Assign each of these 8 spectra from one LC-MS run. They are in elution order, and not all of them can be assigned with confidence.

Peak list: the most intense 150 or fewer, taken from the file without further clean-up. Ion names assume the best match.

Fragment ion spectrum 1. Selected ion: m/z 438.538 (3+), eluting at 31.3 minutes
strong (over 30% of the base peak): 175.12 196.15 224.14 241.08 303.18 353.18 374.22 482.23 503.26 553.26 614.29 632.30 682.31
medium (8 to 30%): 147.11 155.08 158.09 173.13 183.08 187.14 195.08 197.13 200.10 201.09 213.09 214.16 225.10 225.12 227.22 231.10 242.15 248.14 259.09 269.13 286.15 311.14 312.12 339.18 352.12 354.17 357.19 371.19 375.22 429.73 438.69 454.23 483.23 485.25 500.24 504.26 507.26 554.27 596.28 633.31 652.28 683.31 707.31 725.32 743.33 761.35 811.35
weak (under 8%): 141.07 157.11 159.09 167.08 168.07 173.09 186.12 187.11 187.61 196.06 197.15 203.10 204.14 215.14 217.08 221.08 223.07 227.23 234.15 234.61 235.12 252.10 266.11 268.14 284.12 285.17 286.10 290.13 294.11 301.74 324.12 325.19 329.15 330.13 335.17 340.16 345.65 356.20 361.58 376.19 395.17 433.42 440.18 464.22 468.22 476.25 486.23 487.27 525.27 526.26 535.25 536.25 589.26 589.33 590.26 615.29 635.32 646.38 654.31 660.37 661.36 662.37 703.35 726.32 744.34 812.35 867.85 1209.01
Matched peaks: -
Shortlist: no confident match
Measured neutral mass: 1312.592 Da

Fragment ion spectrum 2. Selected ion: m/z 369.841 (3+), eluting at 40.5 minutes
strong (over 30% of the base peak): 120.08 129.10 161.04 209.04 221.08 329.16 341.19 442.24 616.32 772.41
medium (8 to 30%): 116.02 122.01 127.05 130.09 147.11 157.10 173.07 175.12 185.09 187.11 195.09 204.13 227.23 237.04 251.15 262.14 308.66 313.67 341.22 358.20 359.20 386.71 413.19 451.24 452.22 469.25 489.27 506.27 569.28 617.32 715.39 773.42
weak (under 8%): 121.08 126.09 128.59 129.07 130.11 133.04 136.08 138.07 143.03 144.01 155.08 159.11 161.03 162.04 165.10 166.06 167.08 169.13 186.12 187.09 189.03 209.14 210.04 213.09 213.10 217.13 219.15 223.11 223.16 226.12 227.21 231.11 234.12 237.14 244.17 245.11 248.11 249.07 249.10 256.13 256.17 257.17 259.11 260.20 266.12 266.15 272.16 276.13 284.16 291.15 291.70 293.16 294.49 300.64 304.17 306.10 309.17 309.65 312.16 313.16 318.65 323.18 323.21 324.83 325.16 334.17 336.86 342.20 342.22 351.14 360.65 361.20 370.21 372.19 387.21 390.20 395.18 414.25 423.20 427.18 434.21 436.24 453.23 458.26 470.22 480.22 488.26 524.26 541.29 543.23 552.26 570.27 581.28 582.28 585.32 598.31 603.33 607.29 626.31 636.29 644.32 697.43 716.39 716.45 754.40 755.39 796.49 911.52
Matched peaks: y1 (147.11); y2 (204.13); y3 (341.19); y4 (469.25); y5 (616.32); y5++ (308.66); y6 (715.39); y6++ (358.20); y7 (772.41); y7++ (386.71); y8++ (436.24); b2 (237.04); y1-H2O (129.10); y1-NH3 (130.09); y2-H2O (186.12); y2-NH3 (187.11); y3-H2O (323.18); y4-H2O (451.24); y4-NH3 (452.22); y7-NH3 (755.39); a2 (209.04); int. VGV (256.17); int. GVF (304.17); int. C[+45.9877]VG (306.10); int. FQH (413.19); int. FQHG (470.22); imm(F) (120.08); imm(F) M+1 (121.08); y1-H2O M+1 (130.11); a2 M+1 (210.04); y5++ M+1 (309.17); y3 M+1 (342.20); y7++ M+1 (387.21); y4-NH3 M+1 (453.23); y5 M+1 (617.32); y6 M+1 (716.39); y7 M+1 (773.42)
Shortlist: {"SC[+45.9877]VGVFQHGK": "90%"}
Measured neutral mass: 1106.501 Da

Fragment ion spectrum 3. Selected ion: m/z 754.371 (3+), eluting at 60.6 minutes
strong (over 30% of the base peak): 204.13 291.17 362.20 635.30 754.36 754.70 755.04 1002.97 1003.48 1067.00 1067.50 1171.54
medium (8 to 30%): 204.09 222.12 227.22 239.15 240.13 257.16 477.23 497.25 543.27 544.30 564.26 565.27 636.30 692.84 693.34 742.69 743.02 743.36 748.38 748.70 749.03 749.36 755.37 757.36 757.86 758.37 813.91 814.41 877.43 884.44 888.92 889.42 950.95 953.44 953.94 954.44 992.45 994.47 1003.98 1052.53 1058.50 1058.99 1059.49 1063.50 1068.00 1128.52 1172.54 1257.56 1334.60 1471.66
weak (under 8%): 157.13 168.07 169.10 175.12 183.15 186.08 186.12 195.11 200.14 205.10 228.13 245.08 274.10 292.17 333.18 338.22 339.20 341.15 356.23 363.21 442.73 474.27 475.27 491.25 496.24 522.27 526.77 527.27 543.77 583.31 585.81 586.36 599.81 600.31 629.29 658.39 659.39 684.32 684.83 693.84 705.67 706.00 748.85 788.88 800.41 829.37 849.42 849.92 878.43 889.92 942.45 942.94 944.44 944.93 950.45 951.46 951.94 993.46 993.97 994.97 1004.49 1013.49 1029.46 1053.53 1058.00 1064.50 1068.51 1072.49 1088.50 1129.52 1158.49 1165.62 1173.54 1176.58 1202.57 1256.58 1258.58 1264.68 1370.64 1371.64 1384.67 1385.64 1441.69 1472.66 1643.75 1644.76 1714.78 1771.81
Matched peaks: y2 (204.13); y3 (291.17); y4 (362.20); y5 (477.23); y6 (564.26); y7 (635.30); y8 (748.38); y9 (877.43); y10 (992.45); y11 (1063.50); y12 (1176.58); y15++ (788.88); y17++ (888.92); y18++ (953.44); y19++ (1002.97); y20++ (1067.00); b2 (257.16); b3 (356.23); b9++ (543.27); b10++ (599.81); b12 (1384.67); b12++ (692.84); b13++ (757.36); b14++ (813.91); b15++ (849.42); b17++ (950.45); b20++ (1058.00); y2-H2O (186.12); y18-H2O++ (944.44); y18-NH3++ (944.93); y20-NH3++ (1058.50); b2-H2O (239.15); b2-NH3 (240.13); b3-H2O (338.22); b3-NH3 (339.20); b12-NH3++ (684.32); b13-NH3++ (748.85); precursor-NH3+++ (748.70); int. QV-CO (200.14); int. QV (228.13); int. DE (245.08); int. ASN[+0.9840] (274.10); y3 M+1 (292.17); y4 M+1 (363.21); b9++ M+1 (543.77); y6 M+1 (565.27); b10++ M+1 (600.31); y7 M+1 (636.30); b12-NH3++ M+1 (684.83); b12++ M+1 (693.34); b12++ M+2 (693.84); precursor-NH3+++ M+1 (749.03); precursor-NH3+++ M+2 (749.36); b13++ M+1 (757.86); b13++ M+2 (758.37); b14++ M+1 (814.41); b15++ M+1 (849.92); y9 M+1 (878.43); y17++ M+1 (889.42); y17++ M+2 (889.92); b17++ M+1 (950.95); b17++ M+2 (951.46); y18++ M+1 (953.94); y18++ M+2 (954.44); y10 M+1 (993.46); y19++ M+1 (1003.48); y19++ M+2 (1003.98); y19++ M+3 (1004.49); y20-NH3++ M+1 (1058.99); y20-NH3++ M+2 (1059.49); y11 M+1 (1064.50); y20++ M+1 (1067.50); y20++ M+2 (1068.00); y20++ M+3 (1068.51)
Shortlist: {"KQVEAERDELADELASN[+0.9840]ASGK": "99%"}
PTMs: deamidation on N17; Measured neutral mass: 2260.091 Da; Stretches of unproven order: A5-E6, R7-E9

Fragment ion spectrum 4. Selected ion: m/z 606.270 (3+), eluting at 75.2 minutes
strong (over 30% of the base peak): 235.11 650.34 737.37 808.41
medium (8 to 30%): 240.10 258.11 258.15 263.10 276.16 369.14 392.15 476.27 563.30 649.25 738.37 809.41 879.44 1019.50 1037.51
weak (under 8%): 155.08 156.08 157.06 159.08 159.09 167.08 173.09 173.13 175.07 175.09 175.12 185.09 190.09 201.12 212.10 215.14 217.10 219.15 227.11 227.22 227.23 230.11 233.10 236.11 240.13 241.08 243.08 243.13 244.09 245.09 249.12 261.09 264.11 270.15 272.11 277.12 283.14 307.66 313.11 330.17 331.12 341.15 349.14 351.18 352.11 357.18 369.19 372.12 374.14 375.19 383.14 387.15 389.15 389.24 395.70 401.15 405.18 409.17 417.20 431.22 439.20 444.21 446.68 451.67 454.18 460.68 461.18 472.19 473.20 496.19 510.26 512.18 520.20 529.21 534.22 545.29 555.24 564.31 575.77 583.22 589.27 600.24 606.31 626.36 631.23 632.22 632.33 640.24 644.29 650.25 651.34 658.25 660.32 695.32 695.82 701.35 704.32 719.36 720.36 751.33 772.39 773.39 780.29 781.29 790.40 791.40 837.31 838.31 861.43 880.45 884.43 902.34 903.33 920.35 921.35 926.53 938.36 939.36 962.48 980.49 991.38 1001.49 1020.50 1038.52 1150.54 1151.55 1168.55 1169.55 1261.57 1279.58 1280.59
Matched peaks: y2 (276.16); y3 (389.24); y4 (476.27); y5 (563.30); y6 (650.34); y7 (737.37); y7++ (369.19); y8 (808.41); y9 (879.44); y10 (980.49); y11 (1037.51); y12 (1168.55); b2 (263.10); b3 (392.15); b4 (520.20); b5 (649.25); b6 (780.29); b7 (837.31); b8 (938.36); y2-H2O (258.15); y5-H2O (545.29); y6-H2O (632.33); y7-H2O (719.36); y8-H2O (790.40); y8-H2O++ (395.70); y9-H2O (861.43); y9-H2O++ (431.22); y10-H2O (962.48); y11-H2O (1019.50); y11-H2O++ (510.26); y12-H2O (1150.54); y12-H2O++ (575.77); y13-H2O (1279.58); y14-H2O++ (704.32); b2-H2O (245.09); b3-H2O (374.14); b5-H2O (631.23); b5-NH3 (632.22); b8-H2O (920.35); b9-H2O (991.38); a2 (235.11); int. TA-H2O (155.08); int. SS-H2O (157.06); int. GT (159.08); int. TA (173.09); int. SL-CO (173.13); int. SS (175.07); int. SL (201.12); int. GTA-H2O (212.10); int. LE-CO (215.14); int. GTA (230.11); int. EM-CO (233.10); int. EQ-H2O (240.10); int. EM-H2O (243.08); int. LE (243.13); int. FE-CO (249.12); int. EQ (258.11); int. EM (261.09); int. FE (277.12); int. SLE (330.17); int. SSSS (349.14); int. EQE-H2O (369.14); int. SSSL (375.19); int. EQE (387.15); int. QEM (389.15); int. FEQ (405.18); int. SSLE (417.20); int. FEQE (534.22); a2 M+1 (236.11); b2 M+1 (264.11); y5 M+1 (564.31); b5 M+1 (650.25); y6 M+1 (651.34); y7-H2O M+1 (720.36); y7 M+1 (738.37); b6 M+1 (781.29); y8-H2O M+1 (791.40); y8 M+1 (809.41); b7 M+1 (838.31); y9 M+1 (880.45); b8-H2O M+1 (921.35); b8 M+1 (939.36); y11-H2O M+1 (1020.50); y11 M+1 (1038.52); y12-H2O M+1 (1151.55); y12 M+1 (1169.55); y13-H2O M+1 (1280.59)
Shortlist: {"DFEQEMGTAASSSSLEK": "99%"}
PTMs: none; Measured neutral mass: 1815.788 Da; Stretches of unproven order: D1-F2, E16-K17

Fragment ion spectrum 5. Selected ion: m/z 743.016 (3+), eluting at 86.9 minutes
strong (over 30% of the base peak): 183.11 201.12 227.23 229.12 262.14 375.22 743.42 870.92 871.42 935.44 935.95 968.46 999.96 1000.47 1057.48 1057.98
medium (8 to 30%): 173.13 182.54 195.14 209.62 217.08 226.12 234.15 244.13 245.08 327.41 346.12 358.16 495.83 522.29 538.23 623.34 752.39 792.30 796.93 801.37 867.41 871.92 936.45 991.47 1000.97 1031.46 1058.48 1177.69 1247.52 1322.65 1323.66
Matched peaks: y2 (262.14); y3 (375.22); y4 (522.29); y5 (623.34); y6 (752.39); y7 (867.41); y8 (968.46); y12 (1322.65); y15++ (870.92); y16++ (935.44); y17++ (999.96); y18++ (1057.48); b2 (229.12); b3 (358.16); y2-H2O (244.13); a2 (201.12); int. TD (217.08); int. DE (245.08); int. TDE (346.12); y15++ M+1 (871.42); y15++ M+2 (871.92); y16++ M+1 (935.95); y16++ M+2 (936.45); y17++ M+1 (1000.47); y17++ M+2 (1000.97); y18++ M+1 (1057.98); y18++ M+2 (1058.48); y12 M+1 (1323.66)
Shortlist: {"LDEEC[+45.9877]LRPGTVTDETFLDK": "90%"}
Measured neutral mass: 2226.026 Da

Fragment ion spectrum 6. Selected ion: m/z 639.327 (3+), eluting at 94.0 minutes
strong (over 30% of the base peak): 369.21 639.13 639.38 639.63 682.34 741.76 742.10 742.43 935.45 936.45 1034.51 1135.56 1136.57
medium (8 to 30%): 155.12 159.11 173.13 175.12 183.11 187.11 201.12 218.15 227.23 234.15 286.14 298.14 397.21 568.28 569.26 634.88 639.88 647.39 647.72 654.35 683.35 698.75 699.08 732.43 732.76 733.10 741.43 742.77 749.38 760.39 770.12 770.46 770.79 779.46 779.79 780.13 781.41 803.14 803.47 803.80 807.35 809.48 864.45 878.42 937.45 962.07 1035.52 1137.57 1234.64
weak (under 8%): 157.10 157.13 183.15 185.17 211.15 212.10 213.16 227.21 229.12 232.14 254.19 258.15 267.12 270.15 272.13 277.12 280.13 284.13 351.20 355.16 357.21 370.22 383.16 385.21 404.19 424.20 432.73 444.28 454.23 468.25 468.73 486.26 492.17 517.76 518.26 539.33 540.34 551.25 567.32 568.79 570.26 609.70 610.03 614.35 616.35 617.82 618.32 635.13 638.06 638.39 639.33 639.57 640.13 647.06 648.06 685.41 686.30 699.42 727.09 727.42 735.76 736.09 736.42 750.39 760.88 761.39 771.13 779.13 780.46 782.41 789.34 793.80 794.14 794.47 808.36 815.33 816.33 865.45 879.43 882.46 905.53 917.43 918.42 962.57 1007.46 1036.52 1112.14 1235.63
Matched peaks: y2 (234.15); y4 (444.28); y6 (749.38); y7 (878.42); y8 (935.45); y9 (1034.51); y9++ (517.76); y10 (1135.56); y10++ (568.28); y11 (1234.64); y11++ (617.82); y14++ (760.39); b3 (298.14); b4 (397.21); b5 (454.23); b6 (569.26); b7 (682.34); b8 (781.41); b9 (882.46); y8-H2O (917.43); y8-NH3 (918.42); b3-H2O (280.13); b6-H2O (551.25); b9-H2O (864.45); a2 (187.11); a3 (270.15); a4 (369.21); a7 (654.35); int. VT[-18.0106]-CO (155.12); int. VG (157.10); int. VT-CO (173.13); int. VT[-18.0106] (183.11); int. PL-CO (183.15); int. IV-CO (185.17); int. VT (201.12); int. PL (211.15); int. IV (213.16); int. DI (229.12); int. TVG (258.15); int. VGD (272.13); int. GDI (286.14); int. T[-18.0106]VGD (355.16); int. VTVG (357.21); int. VGDI (385.21); int. GEC[+45.9877]R (492.17); a4 M+1 (370.22); y9++ M+1 (518.26); y10++ M+1 (568.79); b6 M+1 (570.26); y11++ M+1 (618.32); b7 M+1 (683.35); y6 M+1 (750.39); y14++ M+1 (760.88); y14++ M+2 (761.39); b8 M+1 (782.41); b9-H2O M+1 (865.45); y7 M+1 (879.43); y8 M+1 (936.45); y8 M+2 (937.45); y9 M+1 (1035.52); y9 M+2 (1036.52); y10 M+1 (1136.57); y10 M+2 (1137.57); y11 M+1 (1235.63)
Shortlist: {"DVT[-18.0106]VGDIVTVGEC[+45.9877]RPLSK": "25%", "D[-18.0106]VTVGDIVTVGEC[+45.9877]RPLSK": "10%", "anything else": "65%"}
The peaks do not settle the modification site.
Measured neutral mass: 1914.959 Da

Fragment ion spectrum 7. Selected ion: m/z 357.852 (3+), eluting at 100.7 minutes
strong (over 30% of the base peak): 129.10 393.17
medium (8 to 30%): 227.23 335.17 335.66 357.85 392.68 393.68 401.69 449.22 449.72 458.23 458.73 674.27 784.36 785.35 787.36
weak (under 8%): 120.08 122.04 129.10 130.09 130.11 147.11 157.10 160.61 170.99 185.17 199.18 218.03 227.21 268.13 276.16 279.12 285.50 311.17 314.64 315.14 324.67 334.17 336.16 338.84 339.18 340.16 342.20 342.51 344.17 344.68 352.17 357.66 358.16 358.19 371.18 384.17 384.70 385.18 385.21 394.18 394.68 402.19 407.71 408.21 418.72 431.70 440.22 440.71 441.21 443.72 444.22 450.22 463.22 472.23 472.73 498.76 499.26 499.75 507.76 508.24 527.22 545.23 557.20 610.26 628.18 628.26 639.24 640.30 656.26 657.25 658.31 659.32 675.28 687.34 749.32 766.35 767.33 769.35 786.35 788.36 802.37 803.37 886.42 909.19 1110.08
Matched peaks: y1 (147.11); y5 (687.34); y5++ (344.17); y6 (802.37); y6++ (401.69); y7++ (458.23); y8++ (507.76); y8+++ (338.84); b2 (157.10); y1-NH3 (130.09); y4-NH3++ (279.12); y5-H2O++ (335.17); y5-NH3++ (335.66); y6-H2O (784.36); y6-NH3 (785.35); y6-H2O++ (392.68); y6-NH3++ (393.17); y7-H2O++ (449.22); y7-NH3++ (449.72); y8-H2O++ (498.76); y8-NH3++ (499.26); a2 (129.10); precursor-NH3+++ (352.17); precursor+++ (357.85); int. IDL (342.20); imm(F) (120.08); a2 M+1 (130.11); y5-NH3++ M+1 (336.16); y8+++ M+1 (339.18); y5++ M+1 (344.68); precursor+++ M+1 (358.19); y6-NH3++ M+1 (393.68); y6++ M+1 (402.19); y7-NH3++ M+1 (450.22); y7++ M+1 (458.73); y8-NH3++ M+1 (499.75); y6-NH3 M+1 (786.35); y6 M+1 (803.37)
Shortlist: {"GVIDLIFEK + a calcium ion in place of two protons (+37.947 Da) (site open)": "90%"}
Measured neutral mass: 1070.534 Da

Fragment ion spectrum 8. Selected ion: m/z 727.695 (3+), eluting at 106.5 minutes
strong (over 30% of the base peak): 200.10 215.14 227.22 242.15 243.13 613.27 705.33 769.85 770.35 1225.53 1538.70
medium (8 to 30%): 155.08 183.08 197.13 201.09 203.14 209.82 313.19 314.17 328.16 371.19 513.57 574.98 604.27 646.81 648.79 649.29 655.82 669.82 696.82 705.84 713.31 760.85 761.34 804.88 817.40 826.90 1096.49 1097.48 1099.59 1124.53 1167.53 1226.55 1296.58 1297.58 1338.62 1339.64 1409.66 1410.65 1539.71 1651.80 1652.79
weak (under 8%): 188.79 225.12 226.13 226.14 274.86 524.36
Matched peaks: y2 (203.14); b2 (243.13); b11 (1225.53); b11++ (613.27); b12 (1338.62); b12++ (669.82); b13 (1409.66); b13++ (705.33); b14 (1538.70); b14++ (769.85); y3-H2O (313.19); y3-NH3 (314.17); b2-H2O (225.12); b11-H2O++ (604.27); b13-NH3++ (696.82); b14-H2O++ (760.85); b14-NH3++ (761.34); b15-H2O++ (817.40); a2 (215.14); int. AE-H2O (183.08); int. QA (200.10); int. AE (201.09); int. QI (242.15); int. QAQ (328.16); int. ELQ (371.19); b13++ M+1 (705.84); b14++ M+1 (770.35); b14 M+1 (1539.71)
Shortlist: {"LEGDSTELHDQIAELQAQIA": "90%"}
PTMs: none; Measured neutral mass: 2180.063 Da; Stretches of unproven order: L1-E2, G3-Q11, L15-Q18, I19-A20

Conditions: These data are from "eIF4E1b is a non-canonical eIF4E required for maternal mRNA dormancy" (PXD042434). The biological source of the sample is Danio rerio. Digestion enzyme: trypsin. Fragmentation | HCD.